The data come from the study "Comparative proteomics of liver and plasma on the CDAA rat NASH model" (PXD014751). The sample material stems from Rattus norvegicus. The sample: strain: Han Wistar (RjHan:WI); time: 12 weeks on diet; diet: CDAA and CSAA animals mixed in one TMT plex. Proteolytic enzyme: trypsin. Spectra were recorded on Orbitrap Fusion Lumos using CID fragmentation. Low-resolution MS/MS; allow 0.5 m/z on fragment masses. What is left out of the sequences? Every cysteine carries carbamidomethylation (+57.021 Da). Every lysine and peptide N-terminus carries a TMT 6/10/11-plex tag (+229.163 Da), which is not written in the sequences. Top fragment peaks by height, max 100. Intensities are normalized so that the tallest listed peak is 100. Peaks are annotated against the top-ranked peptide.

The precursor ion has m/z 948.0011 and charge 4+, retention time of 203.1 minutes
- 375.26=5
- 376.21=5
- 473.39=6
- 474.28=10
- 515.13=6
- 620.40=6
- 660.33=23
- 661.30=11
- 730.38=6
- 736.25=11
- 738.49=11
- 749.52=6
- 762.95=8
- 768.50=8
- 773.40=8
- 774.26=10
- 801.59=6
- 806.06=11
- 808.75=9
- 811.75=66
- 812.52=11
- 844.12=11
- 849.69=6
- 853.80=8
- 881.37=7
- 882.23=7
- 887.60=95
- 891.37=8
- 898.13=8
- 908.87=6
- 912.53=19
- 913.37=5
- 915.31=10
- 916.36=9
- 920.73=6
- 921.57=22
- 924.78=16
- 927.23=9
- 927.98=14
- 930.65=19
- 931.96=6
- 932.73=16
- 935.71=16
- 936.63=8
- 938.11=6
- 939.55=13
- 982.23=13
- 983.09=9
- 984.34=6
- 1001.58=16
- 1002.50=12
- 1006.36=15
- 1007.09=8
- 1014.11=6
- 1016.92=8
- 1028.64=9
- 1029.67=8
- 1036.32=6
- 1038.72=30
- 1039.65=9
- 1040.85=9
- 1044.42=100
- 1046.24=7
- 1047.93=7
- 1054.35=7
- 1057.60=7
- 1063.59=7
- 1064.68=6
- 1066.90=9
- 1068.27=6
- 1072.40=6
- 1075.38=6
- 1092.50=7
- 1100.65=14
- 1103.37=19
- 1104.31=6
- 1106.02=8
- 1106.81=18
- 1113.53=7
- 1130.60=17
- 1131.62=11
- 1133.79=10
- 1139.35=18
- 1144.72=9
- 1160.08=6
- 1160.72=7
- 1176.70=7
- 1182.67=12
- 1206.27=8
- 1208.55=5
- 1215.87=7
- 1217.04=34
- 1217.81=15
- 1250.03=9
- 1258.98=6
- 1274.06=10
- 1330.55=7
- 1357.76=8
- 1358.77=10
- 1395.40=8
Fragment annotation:
  375.26 y3
  474.28 y4
  660.33 y6
  661.30 y6 iso1
  768.50 b5-H2O
  773.40 y7
  887.60 y8
  982.23 b13 2+
  1001.58 y9
  1002.50 y9 iso1
  1028.64 b7
  1038.72 b14 2+
  1103.37 b15 2+
  1113.53 y10-NH3
  1130.60 y10
  1131.62 y10 iso1
  1160.08 b16 2+
  1217.04 b17 2+
  1274.06 b18 2+
  1330.55 b19 2+
  1357.76 y12
Top hit: TLQTLEIDLDSM(+15.99)KNQNINLENNLGEVEAR, probability 99%
Modified residues: oxidation on M12 | Calculated mass: 3787.9668 Da | Error: +2.2 ppm | Bonds covered: 14 of 28 | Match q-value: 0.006 | From protein: Keratin, type I cytoskeletal 18 (Krt18, Q5BJY9) | Measured neutral mass: 3787.975 Da